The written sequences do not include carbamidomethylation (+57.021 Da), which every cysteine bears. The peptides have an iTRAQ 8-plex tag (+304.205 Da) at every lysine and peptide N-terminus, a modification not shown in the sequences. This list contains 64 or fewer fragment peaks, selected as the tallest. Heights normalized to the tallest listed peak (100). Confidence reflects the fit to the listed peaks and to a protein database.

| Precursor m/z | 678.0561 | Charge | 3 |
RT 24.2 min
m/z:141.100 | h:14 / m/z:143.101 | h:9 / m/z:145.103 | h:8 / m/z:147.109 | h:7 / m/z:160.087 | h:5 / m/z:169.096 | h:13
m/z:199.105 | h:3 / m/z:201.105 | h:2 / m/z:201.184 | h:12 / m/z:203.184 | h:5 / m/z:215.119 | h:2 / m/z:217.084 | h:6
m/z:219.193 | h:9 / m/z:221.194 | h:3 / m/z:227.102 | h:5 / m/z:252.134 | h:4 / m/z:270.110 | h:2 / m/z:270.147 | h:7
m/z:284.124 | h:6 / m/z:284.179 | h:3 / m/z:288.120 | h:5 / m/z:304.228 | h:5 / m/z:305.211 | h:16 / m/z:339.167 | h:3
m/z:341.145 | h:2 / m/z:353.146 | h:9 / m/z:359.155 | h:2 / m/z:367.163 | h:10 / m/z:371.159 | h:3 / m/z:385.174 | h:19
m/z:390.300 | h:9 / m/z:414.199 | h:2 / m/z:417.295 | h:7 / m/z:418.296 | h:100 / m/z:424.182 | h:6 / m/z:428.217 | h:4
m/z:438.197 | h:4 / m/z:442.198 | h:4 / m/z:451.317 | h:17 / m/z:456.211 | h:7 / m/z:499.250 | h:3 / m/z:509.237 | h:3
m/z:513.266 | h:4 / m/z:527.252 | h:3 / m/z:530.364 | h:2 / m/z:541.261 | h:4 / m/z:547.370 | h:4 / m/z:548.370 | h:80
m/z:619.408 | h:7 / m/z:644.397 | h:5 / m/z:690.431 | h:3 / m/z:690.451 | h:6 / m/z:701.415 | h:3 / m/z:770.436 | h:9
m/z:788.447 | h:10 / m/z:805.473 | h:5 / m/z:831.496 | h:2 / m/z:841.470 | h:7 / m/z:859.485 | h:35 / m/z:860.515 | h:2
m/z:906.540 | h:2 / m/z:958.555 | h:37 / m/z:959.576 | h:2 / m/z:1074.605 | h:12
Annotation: 169.10 PA internal | 217.08 TD internal | 227.10 PE internal | 252.13 PAT-H2O internal | 270.11 ATD-H2O internal | 270.15 PAT internal | 284.12 PEG internal | 288.12 ATD internal | 305.21 whole tag | 359.16 ATDA internal | 371.16 PEGS internal | 385.17 PATD internal | 390.30 a1 | 418.30 b1 | 451.32 y1 | 456.21 PATDA internal | 530.36 y2-H2O | 541.26 PEGSAV internal | 548.37 y2 | 619.41 y3 | 644.40 b3 | 690.45 y4 | 701.42 b4 | 770.44 b5-H2O | 788.45 b5 | 805.47 y5 | 841.47 b6-H2O | 859.49 b6 | 958.56 b7 | 1074.61 y8
Putative peptide: IPEGSAVPATDAAPK 99%
Molecular formula: C76[13C]14H150N22[15N]2O28; Theoretical neutral mass: 2031.1462 Da; Error: +0.1 ppm; Bond coverage: 11 of 14; Protein match: Septin-9 (Septin9, Q80UG5); Location: 173-187; Measured neutral mass: 2031.146 Da

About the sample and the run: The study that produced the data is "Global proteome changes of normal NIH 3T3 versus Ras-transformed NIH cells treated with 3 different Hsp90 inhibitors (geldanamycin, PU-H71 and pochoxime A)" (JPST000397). The biological source of the sample is Mus musculus. Recorded for this sample: material: cultured fibroblast cells; time: 24 h treatment; medium: DMEM with 10% fetal bovine serum; mixed in run: normal NIH-3T3 and Ras-transformed NIH-3T3 cells treated with vehicle (DMSO), geldanamycin, PU-H71 or pochoxime A. Digest: trypsin. Data were collected on TripleTOF 5600.